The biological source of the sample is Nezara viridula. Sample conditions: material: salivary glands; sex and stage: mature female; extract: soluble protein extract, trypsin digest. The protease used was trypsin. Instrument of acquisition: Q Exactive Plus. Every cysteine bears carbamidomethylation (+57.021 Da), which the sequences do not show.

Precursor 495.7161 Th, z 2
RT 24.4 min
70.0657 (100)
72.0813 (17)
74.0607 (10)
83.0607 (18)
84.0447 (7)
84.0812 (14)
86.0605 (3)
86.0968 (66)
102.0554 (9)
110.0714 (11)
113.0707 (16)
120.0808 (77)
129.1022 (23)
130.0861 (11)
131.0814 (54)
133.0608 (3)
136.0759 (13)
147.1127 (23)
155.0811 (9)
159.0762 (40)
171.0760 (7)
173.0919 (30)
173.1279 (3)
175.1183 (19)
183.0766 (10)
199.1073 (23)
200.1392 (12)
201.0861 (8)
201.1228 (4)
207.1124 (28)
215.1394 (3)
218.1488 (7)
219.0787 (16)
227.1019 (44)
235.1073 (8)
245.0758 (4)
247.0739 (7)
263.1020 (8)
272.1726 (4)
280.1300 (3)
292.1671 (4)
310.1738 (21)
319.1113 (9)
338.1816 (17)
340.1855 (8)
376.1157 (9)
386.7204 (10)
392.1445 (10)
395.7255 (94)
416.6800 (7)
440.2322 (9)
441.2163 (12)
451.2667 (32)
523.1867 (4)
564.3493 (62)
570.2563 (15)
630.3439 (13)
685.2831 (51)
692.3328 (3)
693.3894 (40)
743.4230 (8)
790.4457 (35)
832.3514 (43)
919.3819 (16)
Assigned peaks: {"y1+": 147.1127, "y2+": 310.1738, "y3+": 441.2163, "y4+": 570.2563, "y5+": 685.2831, "y6+": 832.3514, "y6++": 416.6800, "y7+": 919.3819, "b2+": 159.0762, "y1-H2O+": 129.1022, "y1-NH3+": 130.0861, "y2-H2O+": 292.1671, "a2+": 131.0814, "internal DEM": 376.1157, "internal FDE": 392.1445, "internal FDEM": 523.1867, "immonium E-H2O": 84.0447, "immonium K-NH3": 84.0812, "immonium E": 102.0554, "immonium F": 120.0808, "immonium Y": 136.0759}
Peptide call: ASFDEMYK (99%)
Mods: none
Molecular formula: C44H63N9O15S
Calculated mass: 989.4164 Da
Share of listed intensity explained: 35%
Bonds covered: 7 of 7
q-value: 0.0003
Species: Nezara viridula
Measured neutral mass: 989.418 Da
Stretches of unproven order: none
Another precursor seems to contribute: EAPEIIYR (2+, m/z 495.77): y1+ 175.1183, b2+ 201.0861, y2+ 338.1816, y3+ 451.2667, y4+ 564.3493, y5+ 693.3894, y6+ 790.4457